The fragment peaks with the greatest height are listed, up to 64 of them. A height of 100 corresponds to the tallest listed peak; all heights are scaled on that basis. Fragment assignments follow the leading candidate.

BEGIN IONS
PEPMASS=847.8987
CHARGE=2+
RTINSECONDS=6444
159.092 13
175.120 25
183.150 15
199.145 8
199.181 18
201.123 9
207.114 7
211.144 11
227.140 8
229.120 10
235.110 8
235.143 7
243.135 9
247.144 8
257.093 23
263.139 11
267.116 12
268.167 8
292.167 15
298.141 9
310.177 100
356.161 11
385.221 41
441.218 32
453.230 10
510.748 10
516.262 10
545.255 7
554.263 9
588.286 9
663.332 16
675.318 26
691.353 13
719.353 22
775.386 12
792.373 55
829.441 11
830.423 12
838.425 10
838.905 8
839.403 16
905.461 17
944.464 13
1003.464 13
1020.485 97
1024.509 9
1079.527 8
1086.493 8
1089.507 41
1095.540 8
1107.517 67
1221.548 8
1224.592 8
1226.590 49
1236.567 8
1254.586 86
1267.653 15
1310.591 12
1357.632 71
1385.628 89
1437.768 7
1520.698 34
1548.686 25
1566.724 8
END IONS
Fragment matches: 310.177 -> y2, 441.218 -> y3, 588.286 -> y4, 675.318 -> y5, 1310.591 -> y10, 385.221 -> b3, 516.262 -> b4, 663.332 -> b5, 792.373 -> b6, 905.461 -> b7, 453.230 -> b7^2+, 1020.485 -> b8, 510.748 -> b8^2+, 1107.517 -> b9, 554.263 -> b9^2+, 1254.586 -> b10, 1385.628 -> b11, 1548.686 -> b12, 292.167 -> y2-H2O, 1520.698 -> y12-H2O, 1003.464 -> b8-NH3, 1089.507 -> b9-H2O, 545.255 -> b9-H2O^2+, 1236.567 -> b10-H2O, 1079.527 -> a9, 1226.590 -> a10, 1357.632 -> a11, 838.905 -> prec-H2O^2+, 201.123 -> internal LD-CO, 207.114 -> internal SF-CO, 229.120 -> internal LD, 235.110 -> internal SF, 243.135 -> internal EL, 839.403 -> prec-H2O^2+ isotope
Sequence: RLDMFELDSFMYK
Posterior probability: 0.99
Modifications: none
Elemental formula: C77H115N17O22S2
Error: -0.9 ppm
Intensity explained: 74%
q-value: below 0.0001
Precursor neutral mass: 1693.783 Da
Order not shown by the fragments: R1-D3
Apparently also in the isolation window: KLDLEAWFPGSGAFR, charge 2, m/z 847.44; its peaks: 175.120 -> y1, 691.353 -> y7, 838.425 -> y8, 1024.509 -> y9, 1095.540 -> y10, 1224.592 -> y11

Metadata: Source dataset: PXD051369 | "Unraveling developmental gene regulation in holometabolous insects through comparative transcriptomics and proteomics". The sample comes from Bombyx mori. Enzyme used for proteolysis: trypsin. The instrument was Orbitrap Exploris 480, and the fragmentation method was HCD.